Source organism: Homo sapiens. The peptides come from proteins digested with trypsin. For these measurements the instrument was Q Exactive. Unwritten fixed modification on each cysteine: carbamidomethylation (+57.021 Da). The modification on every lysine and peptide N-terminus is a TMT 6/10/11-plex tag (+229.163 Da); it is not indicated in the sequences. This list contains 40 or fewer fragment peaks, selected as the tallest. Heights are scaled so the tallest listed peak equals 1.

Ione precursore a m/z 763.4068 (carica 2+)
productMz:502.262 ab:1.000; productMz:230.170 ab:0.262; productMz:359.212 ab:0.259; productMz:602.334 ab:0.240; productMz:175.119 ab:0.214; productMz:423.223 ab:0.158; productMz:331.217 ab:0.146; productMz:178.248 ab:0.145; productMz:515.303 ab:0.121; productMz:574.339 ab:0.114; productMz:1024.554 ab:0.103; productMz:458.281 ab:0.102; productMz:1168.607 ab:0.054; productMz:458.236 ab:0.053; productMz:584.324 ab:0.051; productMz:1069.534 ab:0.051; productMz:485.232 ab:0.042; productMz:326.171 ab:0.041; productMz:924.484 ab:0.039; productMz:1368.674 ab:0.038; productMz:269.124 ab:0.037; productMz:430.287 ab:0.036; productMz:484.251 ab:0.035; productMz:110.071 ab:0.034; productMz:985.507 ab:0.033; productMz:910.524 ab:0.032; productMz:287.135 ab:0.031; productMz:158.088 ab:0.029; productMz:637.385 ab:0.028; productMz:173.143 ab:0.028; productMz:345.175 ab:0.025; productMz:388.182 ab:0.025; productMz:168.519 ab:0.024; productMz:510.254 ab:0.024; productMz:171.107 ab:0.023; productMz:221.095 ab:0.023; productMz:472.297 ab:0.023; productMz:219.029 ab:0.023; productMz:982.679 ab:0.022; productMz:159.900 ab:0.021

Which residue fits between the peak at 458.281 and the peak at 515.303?
gap=57.022; residue=glycine (G); residue mass=57.021

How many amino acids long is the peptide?
It has 12 residues.

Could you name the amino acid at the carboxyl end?
Residue: arginine (R).

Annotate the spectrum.
ion	m/z
y1 +R	175.119
y4 +PTE	502.262
y8	924.484
b1 +E	359.212
b2 +V	458.281
b3 +G	515.303
b4 +S	602.334
b8	1024.554
y2-NH3	287.135
y3-NH3	388.182
y4-H2O	484.251
y4-NH3	485.232
b4-H2O	584.324
a1	331.217
a2	430.287
a4	574.339
PLD internal	326.171
PPLD internal	423.223
whole tag	230.170

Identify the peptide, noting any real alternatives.
EVGSPPLDPTER
Confidence in the match: confident
Alternatives: none

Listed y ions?
y1, y4 and y8.